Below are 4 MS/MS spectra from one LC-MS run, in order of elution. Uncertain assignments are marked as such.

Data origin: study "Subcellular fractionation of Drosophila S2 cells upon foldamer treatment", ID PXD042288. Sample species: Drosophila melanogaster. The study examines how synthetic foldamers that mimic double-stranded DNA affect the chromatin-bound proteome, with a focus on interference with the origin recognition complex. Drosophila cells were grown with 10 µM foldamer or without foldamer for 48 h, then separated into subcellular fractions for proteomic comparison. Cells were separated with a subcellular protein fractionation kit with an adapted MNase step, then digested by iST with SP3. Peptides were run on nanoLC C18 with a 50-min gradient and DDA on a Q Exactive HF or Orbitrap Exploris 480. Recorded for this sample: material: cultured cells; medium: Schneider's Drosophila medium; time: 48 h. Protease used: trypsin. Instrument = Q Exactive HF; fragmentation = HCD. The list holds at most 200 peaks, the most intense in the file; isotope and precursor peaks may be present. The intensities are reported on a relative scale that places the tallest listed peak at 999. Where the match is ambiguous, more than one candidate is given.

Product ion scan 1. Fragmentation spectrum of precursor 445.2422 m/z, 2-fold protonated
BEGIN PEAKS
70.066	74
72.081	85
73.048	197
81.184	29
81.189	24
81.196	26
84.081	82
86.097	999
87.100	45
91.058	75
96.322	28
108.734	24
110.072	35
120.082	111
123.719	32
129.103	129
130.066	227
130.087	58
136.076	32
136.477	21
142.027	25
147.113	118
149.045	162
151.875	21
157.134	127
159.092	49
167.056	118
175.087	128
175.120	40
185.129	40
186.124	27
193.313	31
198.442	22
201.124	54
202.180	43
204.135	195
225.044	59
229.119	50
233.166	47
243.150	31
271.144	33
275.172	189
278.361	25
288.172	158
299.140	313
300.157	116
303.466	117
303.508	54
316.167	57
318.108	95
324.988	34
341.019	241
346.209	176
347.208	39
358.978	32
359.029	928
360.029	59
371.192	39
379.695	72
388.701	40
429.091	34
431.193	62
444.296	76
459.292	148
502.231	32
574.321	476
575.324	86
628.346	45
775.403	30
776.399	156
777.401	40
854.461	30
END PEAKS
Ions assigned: y1 +K (147.113) | y2 +G (204.135) | y3 +A (275.172) | y4 +A (346.209) | y5 +L (459.292) | y6 +D (574.321) | y7 +W[Oxidation] (776.399) | y7^2 (388.701) | b2 +LW[Oxidation] (316.167) | b3 +D (431.193) | y1-H2O (129.103) | y1-NH3 (130.087) | y2-H2O (186.124) | y7-H2O^2 (379.695) | a2 (288.172) | internal DLA (300.157) | internal DLAA (371.192) | internal W[Oxidation]DLA (502.231) | immonium K-NH3 (84.081) | immonium L/I (86.097) | immonium W (159.092) | immonium L/I 13C (87.100) | y6 13C (575.324) | y7 13C (777.401)
Likeliest peptide: LW[Oxidation]DLAAGK
Match confidence: 90%
Precursor error: -0.8 ppm

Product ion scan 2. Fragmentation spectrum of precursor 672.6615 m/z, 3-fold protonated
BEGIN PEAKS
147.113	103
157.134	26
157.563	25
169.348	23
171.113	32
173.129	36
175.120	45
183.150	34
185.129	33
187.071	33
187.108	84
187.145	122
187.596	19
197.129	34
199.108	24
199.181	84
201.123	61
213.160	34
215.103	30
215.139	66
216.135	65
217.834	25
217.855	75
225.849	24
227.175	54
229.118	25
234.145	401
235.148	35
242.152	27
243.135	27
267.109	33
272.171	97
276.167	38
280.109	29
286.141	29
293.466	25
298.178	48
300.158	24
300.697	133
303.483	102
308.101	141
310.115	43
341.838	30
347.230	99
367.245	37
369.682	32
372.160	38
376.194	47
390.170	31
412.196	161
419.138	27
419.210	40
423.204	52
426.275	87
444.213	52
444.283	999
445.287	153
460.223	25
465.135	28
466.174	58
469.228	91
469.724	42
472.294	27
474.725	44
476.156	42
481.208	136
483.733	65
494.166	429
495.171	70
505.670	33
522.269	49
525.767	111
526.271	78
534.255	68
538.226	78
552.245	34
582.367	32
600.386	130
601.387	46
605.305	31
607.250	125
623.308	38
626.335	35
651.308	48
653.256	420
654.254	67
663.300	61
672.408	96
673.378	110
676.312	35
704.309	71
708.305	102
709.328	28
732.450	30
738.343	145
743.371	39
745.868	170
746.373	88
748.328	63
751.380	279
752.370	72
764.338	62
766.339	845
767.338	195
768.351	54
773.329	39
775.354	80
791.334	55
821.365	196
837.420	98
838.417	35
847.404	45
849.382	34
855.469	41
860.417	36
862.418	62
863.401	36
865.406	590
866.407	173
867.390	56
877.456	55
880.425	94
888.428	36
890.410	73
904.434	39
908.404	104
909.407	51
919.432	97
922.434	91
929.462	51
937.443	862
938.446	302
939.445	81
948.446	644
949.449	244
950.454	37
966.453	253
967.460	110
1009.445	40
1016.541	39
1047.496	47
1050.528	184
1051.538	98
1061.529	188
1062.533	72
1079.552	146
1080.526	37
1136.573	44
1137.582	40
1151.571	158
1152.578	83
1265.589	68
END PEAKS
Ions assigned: y1 +K (147.113) | y2 +S (234.145) | y3 +L (347.230) | y4 +P (444.283) | y5 +R (600.386) | y5^2 (300.697) | y6 +C[+47.9847] (751.380) | y6^2 (376.194) | y7 +E (880.425) | y8 +G (937.443) | y8^2 (469.228) | y9 +I (1050.528) | y9^2 (525.767) | y10 +T (1151.571) | b2 +DV (215.103) | b4 +EH (481.208) | b5 +G (538.226) | b6 +D (653.256) | b7 +I (766.339) | b8 +V (865.406) | b9 +T (966.453) | b9^2 (483.733) | b10 +I (1079.552) | b11 +G (1136.573) | b12 +E (1265.589) | y2-H2O (216.135) | y4-H2O (426.275) | y5-H2O (582.367) | y7-H2O (862.418) | y7-NH3 (863.401) | y8-H2O (919.432) | y8-H2O^2 (460.223) | b7-H2O (748.328) | b8-H2O (847.404) | b9-H2O (948.446) | b9-H2O^2 (474.725) | b10-H2O (1061.529) | a2 (187.108) | a7 (738.343) | a10 (1051.538) | internal IG (171.113) | internal VT-CO (173.129) | internal GE (187.071) | internal TI-CO (187.145) | internal TI-H2O (197.129) | internal VT (201.123) | internal IV (213.160) | internal TI (215.139) | internal VE (229.118) | internal EH (267.109) | internal C[+47.9847]R-CO (280.109) | internal GDI (286.141) | internal PLS (298.178) | internal IGE (300.158) | internal C[+47.9847]R (308.101) | internal HGD (310.115) | internal RPL (367.245) | internal GEC[+47.9847]R (494.166) | y2 13C (235.148) | y4 13C (445.287) | internal GEC[+47.9847]R 13C (495.171) | y9^2 13C (526.271) | y5 13C (601.387) | b6 13C (654.254) | b7 13C (767.338) | b8 13C (866.407) | y8 13C (938.446) | y8 13C2 (939.445) | b9-H2O 13C (949.449) | b9-H2O 13C2 (950.454) | b9 13C (967.460) | b10-H2O 13C (1062.533) | b11 13C (1137.582) | y10 13C (1152.578)
Likeliest peptide: DVEHGDIVTIGEC[+47.9847]RPLSK
Match confidence: 40%
Runners-up: none of these, probability 60%

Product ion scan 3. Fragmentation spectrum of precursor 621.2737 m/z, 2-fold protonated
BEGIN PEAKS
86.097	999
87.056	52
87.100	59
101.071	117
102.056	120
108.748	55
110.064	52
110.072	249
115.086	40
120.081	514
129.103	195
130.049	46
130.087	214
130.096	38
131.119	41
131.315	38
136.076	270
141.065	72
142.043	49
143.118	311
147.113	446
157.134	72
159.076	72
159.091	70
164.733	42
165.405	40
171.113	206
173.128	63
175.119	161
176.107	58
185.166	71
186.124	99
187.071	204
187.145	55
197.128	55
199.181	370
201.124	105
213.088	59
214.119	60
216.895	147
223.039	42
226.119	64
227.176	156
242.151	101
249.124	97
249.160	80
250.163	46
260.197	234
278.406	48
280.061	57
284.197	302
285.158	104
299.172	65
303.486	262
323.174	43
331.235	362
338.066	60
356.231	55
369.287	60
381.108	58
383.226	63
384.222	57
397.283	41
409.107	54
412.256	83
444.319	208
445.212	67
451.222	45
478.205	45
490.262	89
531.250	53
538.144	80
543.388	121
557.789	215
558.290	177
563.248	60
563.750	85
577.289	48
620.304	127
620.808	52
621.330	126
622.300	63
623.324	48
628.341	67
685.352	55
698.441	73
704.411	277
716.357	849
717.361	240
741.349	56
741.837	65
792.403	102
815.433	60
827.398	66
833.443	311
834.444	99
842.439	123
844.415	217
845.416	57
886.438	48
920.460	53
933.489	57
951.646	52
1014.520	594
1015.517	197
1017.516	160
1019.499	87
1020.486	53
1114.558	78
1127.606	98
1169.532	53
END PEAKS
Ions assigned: y1 +K (147.113) | y2 +I (260.197) | y3 +A (331.235) | y4 +I (444.319) | y5 +V (543.388) | y6 +C[+58.0055] (704.411) | y7 +E (833.443) | y9 +GE (1019.499) | b2 +AC[+47.9847] (223.039) | b3 +G (280.061) | b4 +E (409.107) | b5 +E (538.144) | y1-H2O (129.103) | y1-NH3 (130.087) | y7-H2O (815.433) | a4 (381.108) | internal VIA (284.197) | internal C[+47.9847]GE (338.066) | internal VIAI (397.283) | internal C[+58.0055]VIA (445.212) | immonium L/I (86.097) | immonium E (102.056) | immonium L/I 13C (87.100) | y7 13C (834.444)
Likeliest peptide: AC[+47.9847]GEEC[+58.0055]VIAIK
Match confidence: 40%
Runners-up: none of these, probability 60%

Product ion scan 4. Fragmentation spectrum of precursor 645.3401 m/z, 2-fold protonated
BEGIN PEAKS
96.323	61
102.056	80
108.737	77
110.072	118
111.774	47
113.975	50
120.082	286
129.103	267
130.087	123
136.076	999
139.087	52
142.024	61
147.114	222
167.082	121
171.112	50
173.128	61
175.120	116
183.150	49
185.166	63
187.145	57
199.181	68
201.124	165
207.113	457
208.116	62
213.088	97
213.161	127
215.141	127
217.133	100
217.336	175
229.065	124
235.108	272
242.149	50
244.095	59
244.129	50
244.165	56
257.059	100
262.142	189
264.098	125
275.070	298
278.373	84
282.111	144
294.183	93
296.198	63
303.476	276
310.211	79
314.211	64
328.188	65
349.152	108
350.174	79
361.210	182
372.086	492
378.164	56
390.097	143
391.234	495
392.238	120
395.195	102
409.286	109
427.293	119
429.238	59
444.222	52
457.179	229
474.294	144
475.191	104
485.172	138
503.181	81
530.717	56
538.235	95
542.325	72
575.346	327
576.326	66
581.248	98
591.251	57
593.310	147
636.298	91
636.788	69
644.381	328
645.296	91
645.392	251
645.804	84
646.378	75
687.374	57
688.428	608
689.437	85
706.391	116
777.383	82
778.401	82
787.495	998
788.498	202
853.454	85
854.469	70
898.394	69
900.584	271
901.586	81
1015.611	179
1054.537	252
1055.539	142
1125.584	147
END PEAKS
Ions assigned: y1 +K (147.114) | y2 +D (262.142) | y3 +V (361.210) | y4 +L (474.294) | y5 +T (575.346) | y6 +I (688.428) | y7 +V (787.495) | y8 +I (900.584) | y9 +D (1015.611) | b2 +C[+58.0055]P[+15.9949] (275.070) | b3 +D (390.097) | b4 +I (503.181) | y1-H2O (129.103) | y1-NH3 (130.087) | y2-H2O (244.129) | b2-H2O (257.059) | b3-H2O (372.086) | b4-H2O (485.172) | a4 (475.191) | internal VIT-H2O (296.198) | internal VIT (314.211) | internal DIV (328.188) | internal IVIT (427.293) | internal TLVD (429.238) | y6 13C (689.437) | y7 13C (788.498) | y8 13C (901.586)
Likeliest peptide: C[+58.0055]P[+15.9949]DIVITLVDK
Match confidence: 40%
Runners-up: none of these, probability 60%